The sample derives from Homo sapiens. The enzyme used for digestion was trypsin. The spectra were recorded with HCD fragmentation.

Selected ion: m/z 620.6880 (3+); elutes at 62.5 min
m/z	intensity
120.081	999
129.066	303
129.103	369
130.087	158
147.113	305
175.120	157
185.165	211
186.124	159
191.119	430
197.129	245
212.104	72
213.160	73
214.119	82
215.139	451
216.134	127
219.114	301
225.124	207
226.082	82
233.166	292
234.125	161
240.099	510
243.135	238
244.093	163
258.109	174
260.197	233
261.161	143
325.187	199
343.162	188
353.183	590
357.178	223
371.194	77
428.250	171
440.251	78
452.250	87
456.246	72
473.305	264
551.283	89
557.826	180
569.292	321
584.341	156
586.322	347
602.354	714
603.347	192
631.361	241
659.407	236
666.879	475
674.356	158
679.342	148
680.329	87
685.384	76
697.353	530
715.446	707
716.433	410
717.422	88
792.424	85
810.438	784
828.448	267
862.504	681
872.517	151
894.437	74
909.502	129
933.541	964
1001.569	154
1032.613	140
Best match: ELSKEQLVAFLENVLK (confidence 0.99)
Calculated mass: 1859.0404 Da; Mass error: +0.9 ppm; From protein: DNA polymerase subunit gamma-2 (POLG2, Q9UHN1); Protein's organism: Homo sapiens; Order not fixed by the main ion series: E1-L2, S3-L7, F10-L11, N13-V14
Peak assignments: 147.113: y1, 260.197: y2, 473.305: y4, 602.354: y5, 862.504: y7, 933.541: y8, 1032.613: y9, 243.135: b2, 828.448: b7, 129.103: y1-H2O, 130.087: y1-NH3, 584.341: y5-H2O, 225.124: b2-H2O, 440.251: b4-H2O, 569.292: b5-H2O, 697.353: b6-H2O, 810.438: b7-H2O, 909.502: b8-H2O, 792.424: b14-NH3^2, 215.139: a2, 185.165: LV-CO internal, 186.124: NV-CO internal, 191.119: AF-CO internal, 213.160: LV internal, 214.119: NV internal, 216.134: SK internal, 219.114: AF internal, 226.082: EN-H2O internal, 233.166: FL-CO internal, 240.099: EQ-H2O internal, 244.093: EN internal, 258.109: EQ internal, 261.161: FL internal, 343.162: ENV internal, 353.183: EQL-H2O internal, 357.178: LEN internal, 371.194: EQL internal, 456.246: LENV internal, 120.081: imm. F